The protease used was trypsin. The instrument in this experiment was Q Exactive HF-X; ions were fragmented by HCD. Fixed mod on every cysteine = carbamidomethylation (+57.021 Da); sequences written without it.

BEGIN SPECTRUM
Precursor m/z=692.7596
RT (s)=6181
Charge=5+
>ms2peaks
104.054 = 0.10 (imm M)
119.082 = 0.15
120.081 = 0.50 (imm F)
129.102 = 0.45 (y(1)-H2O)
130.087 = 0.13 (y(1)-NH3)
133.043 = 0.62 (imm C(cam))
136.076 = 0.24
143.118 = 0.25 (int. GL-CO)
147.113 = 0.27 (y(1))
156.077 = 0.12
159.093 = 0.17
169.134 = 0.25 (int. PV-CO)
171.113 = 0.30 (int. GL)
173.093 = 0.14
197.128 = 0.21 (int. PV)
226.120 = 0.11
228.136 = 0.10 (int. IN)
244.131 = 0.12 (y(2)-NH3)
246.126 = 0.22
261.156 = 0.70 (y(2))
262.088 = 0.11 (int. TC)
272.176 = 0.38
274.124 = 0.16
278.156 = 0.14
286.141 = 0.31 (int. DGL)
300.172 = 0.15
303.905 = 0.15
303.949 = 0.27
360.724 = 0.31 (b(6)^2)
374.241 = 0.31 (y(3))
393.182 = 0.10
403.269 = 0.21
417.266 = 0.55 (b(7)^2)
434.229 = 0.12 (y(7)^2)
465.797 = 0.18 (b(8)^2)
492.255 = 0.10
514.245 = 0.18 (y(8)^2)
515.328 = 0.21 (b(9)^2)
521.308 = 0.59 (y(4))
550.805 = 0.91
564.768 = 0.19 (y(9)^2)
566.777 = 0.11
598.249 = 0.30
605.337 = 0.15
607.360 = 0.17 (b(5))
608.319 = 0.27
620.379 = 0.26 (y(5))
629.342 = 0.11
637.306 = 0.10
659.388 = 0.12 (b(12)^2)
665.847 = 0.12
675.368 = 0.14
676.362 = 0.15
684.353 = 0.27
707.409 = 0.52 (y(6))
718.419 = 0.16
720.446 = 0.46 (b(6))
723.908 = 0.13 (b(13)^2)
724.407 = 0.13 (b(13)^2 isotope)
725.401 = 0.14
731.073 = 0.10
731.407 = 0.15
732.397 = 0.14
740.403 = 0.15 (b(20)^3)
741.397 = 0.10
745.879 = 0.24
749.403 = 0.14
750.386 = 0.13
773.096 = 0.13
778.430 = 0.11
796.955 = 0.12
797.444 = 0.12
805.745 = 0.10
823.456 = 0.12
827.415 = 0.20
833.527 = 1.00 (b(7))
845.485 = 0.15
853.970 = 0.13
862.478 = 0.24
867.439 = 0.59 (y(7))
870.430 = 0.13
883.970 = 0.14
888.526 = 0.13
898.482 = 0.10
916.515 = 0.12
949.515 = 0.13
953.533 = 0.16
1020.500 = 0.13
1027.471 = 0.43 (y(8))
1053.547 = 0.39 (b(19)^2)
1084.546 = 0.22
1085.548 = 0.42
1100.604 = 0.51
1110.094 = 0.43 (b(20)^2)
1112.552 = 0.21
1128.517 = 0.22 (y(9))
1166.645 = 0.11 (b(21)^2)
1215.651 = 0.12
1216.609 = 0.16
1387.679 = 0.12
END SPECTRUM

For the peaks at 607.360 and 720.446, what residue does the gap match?
The two peaks differ by 113.086; this matches leucine or isoleucine (L/I), residue mass 113.084.

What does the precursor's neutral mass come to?
That works out to 3458.762 Da: (m/z − 1.00728) × 5.

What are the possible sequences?
#1 LKDHLLIPVSNSEMEKVDGLLTCCSVFINK: 0.99
Further peaks fit a co-eluting peptide: CLYSLINEAFR/2 at m/z 693.35, with b(2) 274.12, b(5) 637.31, b(6) 750.39, y(7) 862.48, y(8) 949.52